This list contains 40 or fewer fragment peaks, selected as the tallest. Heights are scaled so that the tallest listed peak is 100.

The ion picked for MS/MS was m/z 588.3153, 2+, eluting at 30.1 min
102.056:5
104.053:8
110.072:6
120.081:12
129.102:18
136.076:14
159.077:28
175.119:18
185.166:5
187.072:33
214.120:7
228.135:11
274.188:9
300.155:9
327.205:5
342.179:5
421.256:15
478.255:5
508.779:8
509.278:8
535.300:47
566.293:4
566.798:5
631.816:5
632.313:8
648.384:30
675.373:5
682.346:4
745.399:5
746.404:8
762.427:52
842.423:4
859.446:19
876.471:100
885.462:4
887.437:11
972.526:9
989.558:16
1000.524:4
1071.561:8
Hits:
  DALNNLNFVR (0.99)
Error: +5.6 ppm
Bonds covered: 8 of 9
Observed mass: 1174.616 Da
Cleavage: one end was not made by the enzyme
Interpreted peaks: 120.081 imm. F, 159.077 a2, 175.119 y1, 187.072 b2, 228.135 internal-LN, 274.188 y2, 300.155 b3, 342.179 internal-LNN, 421.256 y3, 535.300 y4, 648.384 y5, 745.399 y6-NH3, 762.427 y6, 859.446 y7-NH3, 876.471 y7, 972.526 y8-NH3, 989.558 y8

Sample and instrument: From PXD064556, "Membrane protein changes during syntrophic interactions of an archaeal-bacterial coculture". Species listed for the study: Nitratidesulfovibrio vulgaris str. Hildenborough and Methanococcus maripaludis S2. Recorded for this sample: treatment: monoculture; material: whole cells; medium: CCMA medium, anaerobic, 37 °C; time: stationary phase. Protease for the digest: trypsin. Recorded with HCD fragmentation (instrument: Orbitrap Exploris 480).